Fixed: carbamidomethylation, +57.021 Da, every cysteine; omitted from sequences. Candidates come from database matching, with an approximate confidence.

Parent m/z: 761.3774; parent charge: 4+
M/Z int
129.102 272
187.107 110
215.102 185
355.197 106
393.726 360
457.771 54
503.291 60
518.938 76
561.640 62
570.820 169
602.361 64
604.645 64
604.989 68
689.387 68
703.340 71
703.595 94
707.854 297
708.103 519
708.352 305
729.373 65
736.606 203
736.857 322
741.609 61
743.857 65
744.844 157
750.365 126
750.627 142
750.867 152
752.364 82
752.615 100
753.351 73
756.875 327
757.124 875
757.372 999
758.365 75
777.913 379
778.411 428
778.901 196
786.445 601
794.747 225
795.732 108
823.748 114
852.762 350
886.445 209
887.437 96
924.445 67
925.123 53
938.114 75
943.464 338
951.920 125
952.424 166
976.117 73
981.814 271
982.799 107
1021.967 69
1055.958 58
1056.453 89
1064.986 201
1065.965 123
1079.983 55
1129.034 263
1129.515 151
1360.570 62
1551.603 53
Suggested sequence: VDGNTSSPSKEEEKPSTEPEKPSVVTQR
Confidence: 99%
Other contenders: none
Modifications: none; Molecular formula: C126H208N36O51; Calculated monoisotopic mass: 3041.4789 Da; Share of listed intensity explained: 79%; Bond coverage: 17 of 27; Organism: Schizosaccharomyces pombe; Observed mass: 3041.480 Da; Residues the ladder does not order: P8-E12, S16-E18, P19-E20, V25-R28
Peaks accounted for: 187.11 is a(2), 215.10 is b(2), 355.20 is EKP internal, 393.73 is y(7)++, 457.77 is y(8)++, 503.29 is y(4), 518.94 is y(14)+++, 561.64 is y(15)+++, 570.82 is y(10)++, 602.36 is y(5), 604.65 is y(16)+++, 689.39 is y(6), 707.85 is y(26)++++, 708.10 is y(26)++++ 13C, 708.35 is y(26)++++ 13C2, 729.37 is y(13)++, 736.61 is y(27)++++, 736.86 is y(27)++++ 13C, 744.84 is b(14)++, 756.88 is p-H2O++++, 757.12 is p-NH3++++, 757.37 is p-NH3++++ 13C, 777.91 is y(14)++, 778.41 is y(14)++ 13C, 786.45 is y(7), 794.75 is y(21)+++, 823.75 is y(22)+++, 852.76 is y(23)+++, 886.45 is y(24)+++, 924.45 is y(25)+++, 943.46 is y(26)+++, 951.92 is b(18)++, 952.42 is b(18)++ 13C, 981.81 is y(27)+++, 1055.96 is b(20)-H2O++, 1056.45 is b(20)-NH3++, 1064.99 is b(20)++, 1129.03 is b(21)++, 1360.57 is b(13)

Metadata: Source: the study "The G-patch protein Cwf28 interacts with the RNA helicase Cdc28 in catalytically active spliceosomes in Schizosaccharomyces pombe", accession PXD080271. Sample: Schizosaccharomyces pombe. The study asks which proteins associate with the essential fission yeast G-patch protein Cwf28, to place it within the spliceosome. Native Cwf28-containing complexes were isolated by tandem affinity purification from a TAP-tagged strain and identified by LC-MS/MS. Two biological replicates were each measured in technical duplicate, with no control pulldown. The sample: strain: h- cwf28-TAP::KanMX4; genotype: Cwf28 C-terminally TAP-tagged; material: tandem affinity purification eluate from cells; treatment: bait: Cwf28-TAP; medium: YE + 5S, 32 °C; extract: tandem affinity purification, tryptic digest. Proteins were subjected to digestion with trypsin. The mass spectrometer used was LTQ Orbitrap Elite, with HCD as the fragmentation method.